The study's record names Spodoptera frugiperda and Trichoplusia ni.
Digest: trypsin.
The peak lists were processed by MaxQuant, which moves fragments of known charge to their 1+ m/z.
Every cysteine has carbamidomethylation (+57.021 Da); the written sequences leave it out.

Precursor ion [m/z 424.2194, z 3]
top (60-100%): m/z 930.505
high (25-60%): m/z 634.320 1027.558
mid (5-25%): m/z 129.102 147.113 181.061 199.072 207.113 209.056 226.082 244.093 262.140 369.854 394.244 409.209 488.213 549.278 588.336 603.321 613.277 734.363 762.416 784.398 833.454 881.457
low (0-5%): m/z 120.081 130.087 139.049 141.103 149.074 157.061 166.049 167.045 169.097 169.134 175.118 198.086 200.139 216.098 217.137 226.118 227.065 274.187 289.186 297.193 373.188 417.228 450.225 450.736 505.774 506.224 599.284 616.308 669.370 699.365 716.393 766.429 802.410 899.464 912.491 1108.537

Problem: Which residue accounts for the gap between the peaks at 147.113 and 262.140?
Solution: Between the peaks lies a gap of 115.027, matching aspartate (D), for which the residue mass is 115.027.

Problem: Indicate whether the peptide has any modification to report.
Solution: The answer is no.

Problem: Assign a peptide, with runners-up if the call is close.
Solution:
- ENPPAKPQFDK [0.99]

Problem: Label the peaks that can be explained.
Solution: 120.081 imm(F), 129.102 y1-H2O, 130.087 y1-NH3, 141.103 internal-PA-CO, 147.113 y1, 169.097 internal-PA, 200.139 internal-AK, 216.098 a2, 226.082 b2-H2O, 226.118 internal-PQ, 227.065 b2-NH3, 244.093 b2, 262.140 y2, 297.193 internal-PAK, 373.188 internal-PQF, 394.244 internal-PPAK, 409.209 y3, 417.228 y7^2, 488.213 internal-PQFD, 505.774 y9-NH3^2, 616.308 y5-H2O, 634.320 y5, 669.370 internal-PAKPQF, 762.416 y6, 833.454 y7, 912.491 y8-H2O, 930.505 y8, 1027.558 y9

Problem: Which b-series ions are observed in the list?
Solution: b2.

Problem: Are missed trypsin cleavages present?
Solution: None.

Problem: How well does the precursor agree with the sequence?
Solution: We calculate m/z 424.2191, so the error is +0.8 ppm.